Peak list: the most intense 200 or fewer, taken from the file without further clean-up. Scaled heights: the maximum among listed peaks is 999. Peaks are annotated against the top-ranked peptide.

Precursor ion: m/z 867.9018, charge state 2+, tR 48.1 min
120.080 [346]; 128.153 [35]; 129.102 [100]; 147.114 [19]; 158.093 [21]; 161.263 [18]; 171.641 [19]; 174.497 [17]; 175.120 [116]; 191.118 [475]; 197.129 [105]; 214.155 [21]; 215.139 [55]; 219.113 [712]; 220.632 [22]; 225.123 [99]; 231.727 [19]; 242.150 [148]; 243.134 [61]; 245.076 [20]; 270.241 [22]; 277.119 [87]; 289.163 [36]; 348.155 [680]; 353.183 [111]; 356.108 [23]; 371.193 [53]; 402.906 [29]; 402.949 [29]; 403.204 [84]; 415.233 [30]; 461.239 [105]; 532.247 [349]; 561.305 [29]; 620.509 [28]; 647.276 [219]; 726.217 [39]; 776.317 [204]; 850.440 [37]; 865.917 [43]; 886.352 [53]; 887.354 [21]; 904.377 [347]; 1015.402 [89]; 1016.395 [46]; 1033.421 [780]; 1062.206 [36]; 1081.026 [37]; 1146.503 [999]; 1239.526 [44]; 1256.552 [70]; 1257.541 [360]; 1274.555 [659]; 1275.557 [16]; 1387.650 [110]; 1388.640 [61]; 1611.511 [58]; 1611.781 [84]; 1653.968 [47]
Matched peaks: 175.120 y1+ +R, 289.163 y2+ +N, 403.204 y3+ +N, 532.247 y4+ +E, 647.276 y5+ +D, 776.317 y6+ +E, 904.377 y7+ +Q, 1033.421 y8+ +E, 1146.503 y9+ +L, 1274.555 y10+ +Q, 1387.650 y11+ +I, 219.113 b2+ +AF, 348.155 b3+ +E, 461.239 b4+ +I, 158.093 y1-NH3+, 1015.402 y8-H2O+, 1256.552 y10-H2O+, 1257.541 y10-NH3+, 191.118 a2+, 214.155 internal IQ-CO, 215.139 internal EI-CO, 225.123 internal EI-H2O, 242.150 internal IQ, 243.134 internal EI, 245.076 internal ED, 277.119 internal FE, 353.183 internal EIQ-H2O, 371.193 internal EIQ, 120.080 immonium F, 1275.557 y10+ isotope
Possible identities:
* AFEIQLEQEDENNR - very high
Calculated monoisotopic mass: 1733.7857 Da
Precursor error: +2.0 ppm
Cleavages seen: 12 of 13
Measured neutral mass: 1733.789 Da
Residues the ladder does not order: A1-F2

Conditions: organism=Schistosoma mansoni. Recorded for this sample: material: esophageal fragment; time: adult, 45 days after mouse infection. Digestion enzyme: trypsin.